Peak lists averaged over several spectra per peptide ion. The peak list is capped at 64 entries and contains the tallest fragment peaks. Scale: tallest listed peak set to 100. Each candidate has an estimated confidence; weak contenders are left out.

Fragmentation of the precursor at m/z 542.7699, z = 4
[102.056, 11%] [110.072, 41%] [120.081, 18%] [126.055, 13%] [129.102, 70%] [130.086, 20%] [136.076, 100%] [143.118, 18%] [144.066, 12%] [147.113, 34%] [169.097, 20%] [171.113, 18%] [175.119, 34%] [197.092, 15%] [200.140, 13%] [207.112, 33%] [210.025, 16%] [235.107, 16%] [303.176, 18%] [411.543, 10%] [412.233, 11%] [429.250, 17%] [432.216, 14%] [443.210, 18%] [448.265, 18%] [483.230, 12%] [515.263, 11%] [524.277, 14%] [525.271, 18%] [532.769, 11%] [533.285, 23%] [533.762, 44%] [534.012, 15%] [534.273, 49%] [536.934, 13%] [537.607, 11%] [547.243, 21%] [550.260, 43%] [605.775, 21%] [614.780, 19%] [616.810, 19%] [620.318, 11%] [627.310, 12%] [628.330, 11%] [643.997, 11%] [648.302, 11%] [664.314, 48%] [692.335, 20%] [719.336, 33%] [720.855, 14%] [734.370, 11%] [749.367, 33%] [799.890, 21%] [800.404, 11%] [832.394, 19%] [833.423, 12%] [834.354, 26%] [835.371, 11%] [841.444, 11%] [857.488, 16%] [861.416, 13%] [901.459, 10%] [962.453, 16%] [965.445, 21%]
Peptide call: (+42.01)-ENGKVTGIVEHKDATDEQR
Estimated confidence: leaning
Alternative assignments: ENGK(+42.01)VTGIVEHKDATDEQR [doubtful]
Protein: Bifunctional protein GlmU (glmU, P0ACC7); Position in protein: 145-163; Taxon: Escherichia coli
Fragment assignments for the first candidate: y1 175.12 | y2 303.18 | y3 432.22 | y4 547.24 | y5 648.30 | y6 719.34 | y7 834.35 | y8 962.45 | y9^2 550.26 | y10^2 614.78 | y11^2 664.31 | y11^3 443.21 | y12^2 720.86 | y13^2 749.37 | y14^2 799.89 | y17^3 628.33 | b8 841.44 | y10-H2O^2 605.78 | a1 144.07 | immonium E 102.06 | immonium H 110.07 | y14^2 13C 800.40 | y7 13C 835.37

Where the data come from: The sample was taken from Escherichia coli. Precursors were fragmented using HCD.